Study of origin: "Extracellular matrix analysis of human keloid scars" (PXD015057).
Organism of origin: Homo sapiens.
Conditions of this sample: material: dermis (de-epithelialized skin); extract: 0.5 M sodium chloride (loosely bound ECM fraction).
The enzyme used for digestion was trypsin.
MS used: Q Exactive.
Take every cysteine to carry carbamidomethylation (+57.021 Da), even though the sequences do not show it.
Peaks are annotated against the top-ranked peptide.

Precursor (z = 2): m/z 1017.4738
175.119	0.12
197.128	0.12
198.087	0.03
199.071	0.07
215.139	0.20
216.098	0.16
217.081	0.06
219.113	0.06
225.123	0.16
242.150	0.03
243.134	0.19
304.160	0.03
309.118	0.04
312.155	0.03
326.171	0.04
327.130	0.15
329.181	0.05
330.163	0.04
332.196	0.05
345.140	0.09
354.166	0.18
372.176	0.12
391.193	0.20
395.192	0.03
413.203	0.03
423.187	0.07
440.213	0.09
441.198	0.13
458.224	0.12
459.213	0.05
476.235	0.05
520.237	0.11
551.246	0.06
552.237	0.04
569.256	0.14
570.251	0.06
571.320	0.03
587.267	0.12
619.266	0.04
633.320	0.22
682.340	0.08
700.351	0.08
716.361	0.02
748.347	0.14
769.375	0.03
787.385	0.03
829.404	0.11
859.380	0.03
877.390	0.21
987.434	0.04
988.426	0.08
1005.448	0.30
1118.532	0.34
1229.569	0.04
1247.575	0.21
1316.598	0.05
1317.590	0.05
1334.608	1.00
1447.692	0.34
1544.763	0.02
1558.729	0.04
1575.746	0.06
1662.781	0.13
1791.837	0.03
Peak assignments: y1 +R (175.119) | y2 +E (304.160) | y3 +S (391.193) | y4 +E (520.237) | y5 +L (633.320) | y6 +D (748.347) | y7 +E (877.390) | y8 +Q (1005.448) | y9 +L (1118.532) | y10 +E (1247.575) | y11 +S (1334.608) | y12 +I (1447.692) | y13 +Q (1575.746) | y14 +S (1662.781) | y15 +E (1791.837) | b2 +EL (243.134) | b3 +E (372.176) | b4 +S (459.213) | b5 +Q (587.267) | b6 +I (700.351) | b7 +S (787.385) | y7-H2O (859.380) | y8-H2O (987.434) | y8-NH3 (988.426) | y10-H2O (1229.569) | y11-H2O (1316.598) | y11-NH3 (1317.590) | y13-NH3 (1558.729) | b2-H2O (225.123) | b3-H2O (354.166) | b4-H2O (441.198) | b5-H2O (569.256) | b6-H2O (682.340) | b7-H2O (769.375) | a2 (215.139) | SQ-H2O internal (198.087) | ES-H2O internal (199.071) | SQ internal (216.098) | ES internal (217.081) | QI internal (242.150) | LES-H2O internal (312.155) | ESQ-H2O internal (327.130) | SQI internal (329.181) | LES internal (330.163) | ESQ internal (345.140) | LESQ internal (458.224)
Hits:
  ELESQISELQEDLESER (strong)
PTMs: none
Calculated monoisotopic mass: 2032.9437 Da
Intensity explained: 86%
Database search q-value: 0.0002
Organism: Homo sapiens